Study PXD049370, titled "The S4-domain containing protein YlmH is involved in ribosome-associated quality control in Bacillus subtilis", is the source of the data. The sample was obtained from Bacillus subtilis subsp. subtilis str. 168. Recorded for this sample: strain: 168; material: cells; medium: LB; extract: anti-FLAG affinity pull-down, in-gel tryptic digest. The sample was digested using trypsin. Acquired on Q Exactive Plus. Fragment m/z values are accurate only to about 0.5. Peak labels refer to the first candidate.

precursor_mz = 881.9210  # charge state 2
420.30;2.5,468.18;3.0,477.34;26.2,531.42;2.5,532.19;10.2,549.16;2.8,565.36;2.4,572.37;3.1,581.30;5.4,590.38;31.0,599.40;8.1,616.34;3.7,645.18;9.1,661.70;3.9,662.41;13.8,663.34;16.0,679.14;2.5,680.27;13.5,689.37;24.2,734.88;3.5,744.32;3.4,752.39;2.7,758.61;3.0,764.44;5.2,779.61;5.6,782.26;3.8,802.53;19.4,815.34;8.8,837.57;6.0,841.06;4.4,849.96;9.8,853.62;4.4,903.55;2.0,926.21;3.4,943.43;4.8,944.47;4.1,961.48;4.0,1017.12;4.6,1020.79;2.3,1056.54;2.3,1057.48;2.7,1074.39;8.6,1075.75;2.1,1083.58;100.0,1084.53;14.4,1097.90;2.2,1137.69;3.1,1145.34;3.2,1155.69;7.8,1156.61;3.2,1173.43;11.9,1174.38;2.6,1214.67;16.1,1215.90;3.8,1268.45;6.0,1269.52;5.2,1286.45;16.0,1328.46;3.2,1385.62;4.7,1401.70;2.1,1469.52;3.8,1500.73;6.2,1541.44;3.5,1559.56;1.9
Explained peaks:
- 420.30: y4+
- 477.34: y5+
- 532.19: b5-NH3+
- 549.16: b5+
- 572.37: y6-H2O+
- 590.38: y6+
- 662.41: b6-H2O+
- 663.34: b6-NH3+
- 680.27: b6+
- 689.37: y7+
- 802.53: y8+
- 815.34: y16-H2O++
- 943.43: b9-H2O+
- 961.48: b9+
- 1056.54: b10-H2O+
- 1057.48: b10-NH3+
- 1074.39: b10+
- 1083.58: y11+
- 1084.53: y11+ 13C
- 1173.43: b11+
- 1174.38: b11+ 13C
- 1214.67: y12+
- 1268.45: b12-H2O+
- 1286.45: b12+
- 1385.62: y14+
- 1500.73: y15+
- 1559.56: b15+
Match: N[+0.9840]M[+15.9949]DGNMPLALVIGSEGK
Probability: 98%
Formula: C73H123N19O27S2 | Explained intensity: 71% | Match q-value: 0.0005 | Source protein: Putative TrmH family tRNA/rRNA methyltransferase YacO (yacO, Q06753)